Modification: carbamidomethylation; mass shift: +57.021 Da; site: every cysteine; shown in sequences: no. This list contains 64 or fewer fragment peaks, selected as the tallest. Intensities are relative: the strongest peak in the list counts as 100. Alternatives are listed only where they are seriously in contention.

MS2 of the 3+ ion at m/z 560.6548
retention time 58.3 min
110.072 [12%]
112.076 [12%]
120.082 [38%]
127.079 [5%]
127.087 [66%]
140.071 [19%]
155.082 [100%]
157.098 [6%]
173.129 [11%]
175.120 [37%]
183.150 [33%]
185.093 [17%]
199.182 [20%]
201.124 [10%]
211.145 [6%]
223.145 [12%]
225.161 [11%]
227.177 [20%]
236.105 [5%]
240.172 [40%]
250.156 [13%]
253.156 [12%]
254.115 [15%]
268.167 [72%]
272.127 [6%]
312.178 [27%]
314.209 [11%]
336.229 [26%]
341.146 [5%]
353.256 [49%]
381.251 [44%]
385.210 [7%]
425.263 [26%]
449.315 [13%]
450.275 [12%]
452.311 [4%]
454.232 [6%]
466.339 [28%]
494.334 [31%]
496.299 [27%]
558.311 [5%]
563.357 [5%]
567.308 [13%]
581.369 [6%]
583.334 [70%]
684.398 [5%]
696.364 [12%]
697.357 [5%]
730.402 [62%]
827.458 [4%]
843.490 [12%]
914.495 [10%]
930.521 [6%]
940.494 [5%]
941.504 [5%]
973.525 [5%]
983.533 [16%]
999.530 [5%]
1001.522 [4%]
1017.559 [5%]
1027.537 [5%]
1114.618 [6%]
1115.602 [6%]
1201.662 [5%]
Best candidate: (+42.01)-PLLLSPSSLFSALHR
Estimated confidence: uncertain, 50%
Close rivals: (+42.01)-PILLSPSSLFSALHR (uncertain, 50%)
The I/L forms fit the peaks equally well.
Peaks accounted for for the first candidate:
110.072 [12%] <imm H>
112.076 [12%] <a1+>
120.082 [38%] <imm F>
127.079 [5%] <n/a>
127.087 [66%] <n/a>
140.071 [19%] <b1+>
155.082 [100%] <n/a>
157.098 [6%] <n/a>
173.129 [11%] <n/a>
175.120 [37%] <y1+>
183.150 [33%] <n/a>
185.093 [17%] <n/a>
199.182 [20%] <n/a>
201.124 [10%] <n/a>
211.145 [6%] <n/a>
223.145 [12%] <n/a>
225.161 [11%] <a2+>
227.177 [20%] <n/a>
236.105 [5%] <n/a>
240.172 [40%] <n/a>
250.156 [13%] <n/a>
253.156 [12%] <b2+>
254.115 [15%] <int SPS-H2O>
268.167 [72%] <n/a>
272.127 [6%] <int SPS>
312.178 [27%] <y2+>
314.209 [11%] <int LLS>
336.229 [26%] <n/a>
341.146 [5%] <n/a>
353.256 [49%] <n/a>
381.251 [44%] <n/a>
385.210 [7%] <int LSPS>
425.263 [26%] <y3+>
449.315 [13%] <n/a>
450.275 [12%] <n/a>
452.311 [4%] <n/a>
454.232 [6%] <n/a>
466.339 [28%] <n/a>
494.334 [31%] <n/a>
496.299 [27%] <y4+>
558.311 [5%] <n/a>
563.357 [5%] <n/a>
567.308 [13%] <n/a>
581.369 [6%] <n/a>
583.334 [70%] <y5+>
684.398 [5%] <n/a>
696.364 [12%] <n/a>
697.357 [5%] <n/a>
730.402 [62%] <y6+>
827.458 [4%] <n/a>
843.490 [12%] <y7+>
914.495 [10%] <n/a>
930.521 [6%] <y8+>
940.494 [5%] <n/a>
941.504 [5%] <n/a>
973.525 [5%] <n/a>
983.533 [16%] <n/a>
999.530 [5%] <n/a>
1001.522 [4%] <n/a>
1017.559 [5%] <y9+>
1027.537 [5%] <n/a>
1114.618 [6%] <n/a>
1115.602 [6%] <n/a>
1201.662 [5%] <n/a>

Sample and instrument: Material from Homo sapiens was analysed. Acquired with HCD fragmentation.